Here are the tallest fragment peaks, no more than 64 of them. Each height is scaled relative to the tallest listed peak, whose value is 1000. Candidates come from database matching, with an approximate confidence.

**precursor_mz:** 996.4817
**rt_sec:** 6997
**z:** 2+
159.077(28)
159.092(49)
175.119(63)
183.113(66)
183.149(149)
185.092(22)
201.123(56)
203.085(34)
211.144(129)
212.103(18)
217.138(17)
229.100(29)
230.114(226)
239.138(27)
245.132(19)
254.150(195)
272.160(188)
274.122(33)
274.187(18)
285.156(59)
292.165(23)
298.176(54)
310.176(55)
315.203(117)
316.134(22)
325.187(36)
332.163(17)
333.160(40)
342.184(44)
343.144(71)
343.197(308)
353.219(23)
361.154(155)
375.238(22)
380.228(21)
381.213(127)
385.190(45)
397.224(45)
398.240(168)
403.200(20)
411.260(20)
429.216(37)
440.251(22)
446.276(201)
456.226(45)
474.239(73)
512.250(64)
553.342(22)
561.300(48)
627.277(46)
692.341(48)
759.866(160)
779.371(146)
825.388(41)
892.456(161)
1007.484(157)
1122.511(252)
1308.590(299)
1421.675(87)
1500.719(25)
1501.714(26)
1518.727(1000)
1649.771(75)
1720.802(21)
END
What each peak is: 175.119 -> y1+ | 274.187 -> y2+ | 375.238 -> y3+ | 446.276 -> y4+ | 561.300 -> y5+ | 692.341 -> y6+ | 779.371 -> y7+ | 892.456 -> y8+ | 1007.484 -> y9+ | 1122.511 -> y10+ | 1308.590 -> y11+ | 1421.675 -> y12+ | 1518.727 -> y13+ | 759.866 -> y13++ | 1649.771 -> y14+ | 825.388 -> y14++ | 1720.802 -> y15+ | 201.123 -> b2+ | 272.160 -> b3+ | 343.197 -> b4+ | 474.239 -> b5+ | 1500.719 -> y13-H2O+ | 1501.714 -> y13-NH3+ | 183.113 -> b2-H2O+ | 254.150 -> b3-H2O+ | 325.187 -> b4-H2O+ | 456.226 -> b5-H2O+ | 315.203 -> a4+ | 159.077 -> int(SA) | 183.149 -> int(PL-CO) | 203.085 -> int(AM) | 211.144 -> int(PL) | 212.103 -> int(SAA-H2O) | 229.100 -> int(MP) | 230.114 -> int(SAA) | 274.122 -> int(AAM) | 332.163 -> int(LSM) | 342.184 -> int(MPL) | 361.154 -> int(SAAM) | 397.224 -> int(PLW) | 512.250 -> int(PLWD) | 627.277 -> int(PLWDD) | 159.092 -> imm. W
Leading candidate: LSAAMPLWDDLSMDATVR
Chance of being right: 99%
Theoretical neutral mass: 1990.9492 Da
Bonds covered: 16 of 17
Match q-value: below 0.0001
Species: Paracoccus denitrificans
Measured neutral mass: 1990.949 Da
Order taken from the database: L1-S2

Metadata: The sample analysed here came from Paracoccus denitrificans PD1222. Recorded for this sample: strain: PD1222; material: cells; time: mid-exponential phase; extract: SDS lysate, tryptic peptides (SP3). Digestion protease: trypsin. The instrument was Q Exactive.